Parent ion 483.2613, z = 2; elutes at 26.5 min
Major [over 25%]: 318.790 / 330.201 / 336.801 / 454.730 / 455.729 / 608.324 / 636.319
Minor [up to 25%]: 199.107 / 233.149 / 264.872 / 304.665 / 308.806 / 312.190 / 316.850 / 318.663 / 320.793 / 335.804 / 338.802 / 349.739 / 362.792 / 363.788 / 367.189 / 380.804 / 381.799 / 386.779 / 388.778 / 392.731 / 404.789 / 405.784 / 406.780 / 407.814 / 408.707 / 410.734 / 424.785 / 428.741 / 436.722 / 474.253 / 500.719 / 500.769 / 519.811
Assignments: y2 at 233.149; y3-H2O at 312.190; b6++ at 318.663; y3 at 330.201; b7++ at 367.189; b8-H2O++ at 408.707; prec-H2O++ at 474.253; a6 at 608.324; b6 at 636.319
First choice: GRHEGVPTL (highly likely)
Modified residues: none | Calculated mass: 964.5090 Da | Error: -1.0 ppm | Matched intensity: 32% | Cleavages seen: 2 of 8 | Source protein: E3 ubiquitin-protein ligase RNF126 (RNF126, Q9BV68) | Location: 138-146 | Species: Homo sapiens | Precursor neutral mass: 964.508 Da | Residues whose order the peaks leave open: G1-V6, T8-L9

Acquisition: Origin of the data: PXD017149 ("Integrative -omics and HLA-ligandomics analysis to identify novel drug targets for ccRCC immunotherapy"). Source organism: Homo sapiens. HLA class I (W6/32) and class II (Tü39, L243) peptide complexes immunoaffinity purified from tissue; peptides analysed by reversed-phase nanoLC-MS/MS on LTQ Orbitrap, five technical replicates per sample; Proteome Discoverer search, unspecific cleavage, 5% FDR. Conditions of this sample: material: tumor tissue; clinical group: clear cell renal cell carcinoma; extract: HLA class I peptides (W6/32 immunoprecipitation). The peptides were measured without protease digestion. Tandem mass spectra were obtained on LTQ Orbitrap by means of HCD fragmentation.